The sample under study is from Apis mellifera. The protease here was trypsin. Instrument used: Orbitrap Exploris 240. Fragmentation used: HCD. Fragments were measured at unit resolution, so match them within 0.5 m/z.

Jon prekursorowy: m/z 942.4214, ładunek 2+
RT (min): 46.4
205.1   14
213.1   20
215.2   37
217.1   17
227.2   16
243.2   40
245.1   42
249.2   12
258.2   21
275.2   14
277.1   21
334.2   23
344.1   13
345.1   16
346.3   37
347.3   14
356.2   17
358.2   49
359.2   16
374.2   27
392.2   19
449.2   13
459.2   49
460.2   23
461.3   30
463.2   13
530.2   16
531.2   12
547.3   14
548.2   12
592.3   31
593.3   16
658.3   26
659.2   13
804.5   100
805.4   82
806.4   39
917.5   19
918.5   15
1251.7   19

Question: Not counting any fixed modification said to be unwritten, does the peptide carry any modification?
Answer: Negative.

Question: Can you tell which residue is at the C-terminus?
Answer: It is lysine (K).

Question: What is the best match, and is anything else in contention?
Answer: {"IEDEFGFEIPDMDAQK": "confident"}

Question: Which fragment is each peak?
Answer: 215.2 [a2], 243.2 [b2], 258.2 [y2-NH3], 275.2 [y2], 346.3 [y3], 358.2 [b3], 359.2 [b3 iso1], 459.2 [y8++ or a4], 461.3 [y4], 592.3 [y5], 593.3 [y5 iso1], 804.5 [y7], 917.5 [y8]